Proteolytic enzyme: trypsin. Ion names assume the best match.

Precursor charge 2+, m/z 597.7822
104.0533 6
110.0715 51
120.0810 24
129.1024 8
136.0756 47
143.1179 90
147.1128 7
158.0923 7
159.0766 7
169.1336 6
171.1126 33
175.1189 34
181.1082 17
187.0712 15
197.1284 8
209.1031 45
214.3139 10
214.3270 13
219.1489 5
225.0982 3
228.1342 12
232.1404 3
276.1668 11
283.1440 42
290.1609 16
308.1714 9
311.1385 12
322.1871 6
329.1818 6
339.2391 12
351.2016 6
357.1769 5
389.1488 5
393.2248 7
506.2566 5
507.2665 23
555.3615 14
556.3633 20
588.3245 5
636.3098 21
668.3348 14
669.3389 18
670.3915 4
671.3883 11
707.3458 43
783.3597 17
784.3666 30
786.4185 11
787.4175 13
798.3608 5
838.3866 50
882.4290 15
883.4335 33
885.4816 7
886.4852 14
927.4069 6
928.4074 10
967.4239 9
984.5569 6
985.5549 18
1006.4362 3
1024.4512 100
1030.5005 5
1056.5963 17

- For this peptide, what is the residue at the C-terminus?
  R = arginine.

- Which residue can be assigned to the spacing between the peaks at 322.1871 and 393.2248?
  Here the gap is 71.0377, a match for alanine (A) with its residue mass of 71.0371.

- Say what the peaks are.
    175.1189 y1
  322.1871 y2
  393.2248 y3
  507.2665 y4
  636.3098 y5
  707.3458 y6
  838.3866 y7
  967.4239 y8
  1024.4512 y9
  171.1126 b2
  228.1342 b3
  357.1769 b4
  158.0923 y1-NH3
  1006.4362 y9-H2O
  143.1179 a2
  329.1818 a4
  159.0766 int GE-CO
  187.0712 int GE
  389.1488 int GEMA
  104.0533 immonium M
  120.0810 immonium F

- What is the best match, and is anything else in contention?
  {"AVGEMAENAFR": "99%"}

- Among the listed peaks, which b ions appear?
  b2, b3 and b4.